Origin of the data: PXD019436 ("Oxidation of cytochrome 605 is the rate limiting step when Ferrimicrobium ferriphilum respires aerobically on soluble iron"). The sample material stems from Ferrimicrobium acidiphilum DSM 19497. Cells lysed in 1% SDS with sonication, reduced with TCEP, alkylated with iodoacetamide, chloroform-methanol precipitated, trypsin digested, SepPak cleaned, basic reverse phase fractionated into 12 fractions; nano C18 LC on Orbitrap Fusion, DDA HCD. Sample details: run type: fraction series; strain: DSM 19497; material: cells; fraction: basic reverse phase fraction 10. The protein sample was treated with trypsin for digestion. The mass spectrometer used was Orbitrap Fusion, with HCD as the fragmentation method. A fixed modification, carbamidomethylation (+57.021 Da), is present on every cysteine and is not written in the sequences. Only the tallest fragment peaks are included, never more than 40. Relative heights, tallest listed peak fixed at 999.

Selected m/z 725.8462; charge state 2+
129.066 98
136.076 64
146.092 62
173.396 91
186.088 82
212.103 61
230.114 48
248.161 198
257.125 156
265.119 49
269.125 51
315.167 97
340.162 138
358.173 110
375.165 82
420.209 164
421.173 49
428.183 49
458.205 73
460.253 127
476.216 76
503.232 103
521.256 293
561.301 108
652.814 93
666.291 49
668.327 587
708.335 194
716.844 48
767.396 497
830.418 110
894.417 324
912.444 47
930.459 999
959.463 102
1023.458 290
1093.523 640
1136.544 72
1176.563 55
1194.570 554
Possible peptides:
* AGQTYYVFTGDTK (0.99)
Modified residues: none
Formula: C66H95N15O22
Precursor error: +0.2 ppm
Backbone bonds with an ion: 9 of 12
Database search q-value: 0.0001
Order taken from the database: A1-G2, G10-D11, T12-K13
Interpreted peaks: 248.161 -> y2; 420.209 -> y4; 521.256 -> y5; 668.327 -> y6; 767.396 -> y7; 930.459 -> y8; 1093.523 -> y9; 1194.570 -> y10; 129.066 -> b2; 257.125 -> b3; 358.173 -> b4; 912.444 -> y8-H2O; 1176.563 -> y10-H2O; 652.814 -> y11-H2O++; 340.162 -> b4-H2O; 666.291 -> b6-H2O; 716.844 -> precursor-H2O++; 186.088 -> GQ internal; 212.103 -> QT-H2O internal; 230.114 -> QT internal; 265.119 -> TY internal; 421.173 -> FTGD internal; 428.183 -> TYY internal; 136.076 -> imm. Y